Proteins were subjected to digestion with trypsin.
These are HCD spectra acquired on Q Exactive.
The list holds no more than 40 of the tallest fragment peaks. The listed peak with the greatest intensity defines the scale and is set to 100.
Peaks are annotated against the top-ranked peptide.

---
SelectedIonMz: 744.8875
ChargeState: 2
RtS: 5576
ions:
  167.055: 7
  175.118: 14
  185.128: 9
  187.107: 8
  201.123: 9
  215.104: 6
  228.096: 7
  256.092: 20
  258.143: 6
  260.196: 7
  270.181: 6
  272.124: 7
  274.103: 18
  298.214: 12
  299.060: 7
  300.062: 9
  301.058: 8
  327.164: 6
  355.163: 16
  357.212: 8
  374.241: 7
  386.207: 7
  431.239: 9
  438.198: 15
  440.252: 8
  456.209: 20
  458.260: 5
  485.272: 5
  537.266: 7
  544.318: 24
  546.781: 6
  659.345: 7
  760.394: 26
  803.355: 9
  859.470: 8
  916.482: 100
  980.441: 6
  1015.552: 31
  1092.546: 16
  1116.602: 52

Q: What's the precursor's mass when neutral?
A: 1487.760 Da = 2 × (m/z − 1.00728).

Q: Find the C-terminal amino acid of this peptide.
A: Residue: arginine (R).

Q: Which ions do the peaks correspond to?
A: y1 175.118, y4 431.239, y5 544.318, y6 659.345, y7 760.394, y8 859.470, y9 916.482, y10 1015.552, y11 1116.602, b3 274.103, b3-18 256.092, b4-18 355.163, b5-18 456.209, internal-TV 201.123, internal-GTV 258.143, internal-VTVG 357.212

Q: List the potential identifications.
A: DGTVTVGVTDIGQAR
ID confidence: 99%

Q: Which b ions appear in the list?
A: b3.

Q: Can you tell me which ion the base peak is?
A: The signal at m/z 916.482 is annotated y9: the last 9 residues (GVTDIGQAR), charge 1+.

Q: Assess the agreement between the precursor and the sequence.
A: The m/z calculates to 744.8863, so the error is +1.7 ppm.